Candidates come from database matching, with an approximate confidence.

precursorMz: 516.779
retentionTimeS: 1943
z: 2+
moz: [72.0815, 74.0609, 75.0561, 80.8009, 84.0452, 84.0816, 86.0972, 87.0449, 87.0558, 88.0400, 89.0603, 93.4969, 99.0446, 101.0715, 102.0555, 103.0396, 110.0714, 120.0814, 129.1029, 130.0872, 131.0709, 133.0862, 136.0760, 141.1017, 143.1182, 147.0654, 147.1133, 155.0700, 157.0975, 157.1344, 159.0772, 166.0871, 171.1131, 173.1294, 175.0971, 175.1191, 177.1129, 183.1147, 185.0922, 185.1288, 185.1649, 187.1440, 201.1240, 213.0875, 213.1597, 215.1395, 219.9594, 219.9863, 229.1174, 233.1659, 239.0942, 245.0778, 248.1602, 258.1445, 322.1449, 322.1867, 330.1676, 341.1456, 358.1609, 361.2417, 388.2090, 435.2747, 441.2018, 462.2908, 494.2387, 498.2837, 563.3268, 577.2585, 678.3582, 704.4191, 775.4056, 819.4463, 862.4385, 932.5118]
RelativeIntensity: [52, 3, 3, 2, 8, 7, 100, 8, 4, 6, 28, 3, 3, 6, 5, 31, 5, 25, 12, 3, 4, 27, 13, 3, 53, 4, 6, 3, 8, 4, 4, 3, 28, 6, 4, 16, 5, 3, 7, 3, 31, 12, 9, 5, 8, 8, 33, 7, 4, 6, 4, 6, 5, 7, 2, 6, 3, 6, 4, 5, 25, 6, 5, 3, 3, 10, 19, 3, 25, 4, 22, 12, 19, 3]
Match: GISPDQLFR
Assignment confidence: confident, 99%
Matched intensity: 49%; Backbone bonds with an ion: 7 of 8; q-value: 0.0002; Precursor neutral mass: 1031.543 Da; Residues whose order the peaks leave open: G1-I2
Peak labels:
m/z 84.0452: Imm-Q-17
m/z 86.0972: Imm-L/I
m/z 88.0400: Imm-D
m/z 101.0715: Imm-Q
m/z 120.0814: Imm-F
m/z 143.1182: a2
m/z 157.0975: internal-SP-28
m/z 171.1131: b2
m/z 173.1294: internal-IS-28
m/z 175.1191: y1
m/z 183.1147: internal-IS-18
m/z 185.0922: internal-SP
m/z 201.1240: internal-IS
m/z 213.0875: internal-PD
m/z 258.1445: b3
m/z 322.1867: y2
m/z 341.1456: internal-PDQ
m/z 388.2090: y6^2+
m/z 435.2747: y3
m/z 563.3268: y4
m/z 678.3582: y5
m/z 775.4056: y6
m/z 862.4385: y7

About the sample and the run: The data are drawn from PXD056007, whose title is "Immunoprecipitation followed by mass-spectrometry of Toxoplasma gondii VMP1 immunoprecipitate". Sample from Toxoplasma gondii RH. The sample: strain: RH TIR1; material: tachyzoites grown in human foreskin fibroblasts; genotype: VMP1 auxin-inducible degron, HA-tagged; treatment: no auxin (IAA); time: 48 h post-infection; extract: anti-HA immunoprecipitate. Enzyme used for proteolysis: trypsin. Acquired on Q Exactive HF with HCD.